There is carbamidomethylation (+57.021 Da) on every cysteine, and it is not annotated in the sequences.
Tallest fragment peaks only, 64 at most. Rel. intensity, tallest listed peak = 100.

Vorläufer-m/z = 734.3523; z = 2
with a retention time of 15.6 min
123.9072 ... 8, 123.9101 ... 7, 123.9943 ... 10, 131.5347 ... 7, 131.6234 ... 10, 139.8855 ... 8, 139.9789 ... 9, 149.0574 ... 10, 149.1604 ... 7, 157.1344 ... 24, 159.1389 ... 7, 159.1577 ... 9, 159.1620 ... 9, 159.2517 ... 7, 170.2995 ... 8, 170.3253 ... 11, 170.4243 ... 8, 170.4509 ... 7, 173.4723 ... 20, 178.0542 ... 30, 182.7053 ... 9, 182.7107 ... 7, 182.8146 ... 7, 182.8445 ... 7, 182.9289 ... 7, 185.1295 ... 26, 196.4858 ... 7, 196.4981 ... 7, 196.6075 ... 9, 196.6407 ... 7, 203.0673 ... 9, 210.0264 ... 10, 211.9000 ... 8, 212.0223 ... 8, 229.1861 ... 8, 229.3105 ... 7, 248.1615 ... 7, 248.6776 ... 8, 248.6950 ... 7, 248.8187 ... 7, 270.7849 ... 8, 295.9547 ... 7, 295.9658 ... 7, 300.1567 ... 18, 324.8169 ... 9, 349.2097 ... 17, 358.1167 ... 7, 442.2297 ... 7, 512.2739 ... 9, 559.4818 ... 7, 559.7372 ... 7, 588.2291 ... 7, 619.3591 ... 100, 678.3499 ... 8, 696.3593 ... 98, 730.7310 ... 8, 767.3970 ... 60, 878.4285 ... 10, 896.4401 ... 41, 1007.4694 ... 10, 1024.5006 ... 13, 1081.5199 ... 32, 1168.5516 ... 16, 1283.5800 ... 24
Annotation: 248.16 [y2 +TK] | 349.21 [y3 +T] | 512.27 [y4 +Y] | 696.36 [y6 +PS] | 767.40 [y7 +A] | 896.44 [y8 +E] | 1024.50 [y9 +Q] | 1081.52 [y10 +G] | 1168.55 [y11 +S] | 1283.58 [y12 +D] | 185.13 [b2 +LA] | 300.16 [b3 +D] | 678.35 [y6-18] | 878.43 [y8-18] | 1007.47 [y9-17] | 157.13 [a2] | 203.07 [int DS]
Match: LADSGQEAPSYTTK
ID confidence: confident
Modified residues: none
Molecular formula: C62H98N16O25
Error: +0.8 ppm
Cleavages seen: 10 of 13
Protein: Exported protein (KsCSTR_37890, Q1Q637)
Species: Kuenenia stuttgartiensis
Peptide ends: one end was not made by the enzyme
Order taken from the database: L1-A2, P9-S10, T13-K14

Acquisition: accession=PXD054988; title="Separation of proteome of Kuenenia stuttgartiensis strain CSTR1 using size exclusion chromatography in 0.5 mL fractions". The specimen is from Candidatus Kuenenia stuttgartensis. The sample: run type: fraction series; strain: CSTR1; material: cell extract; extract: size exclusion fraction F17 (0.5 mL); fraction: F17. Protease for the digest: trypsin. How were the spectra acquired? On Orbitrap Fusion, using HCD.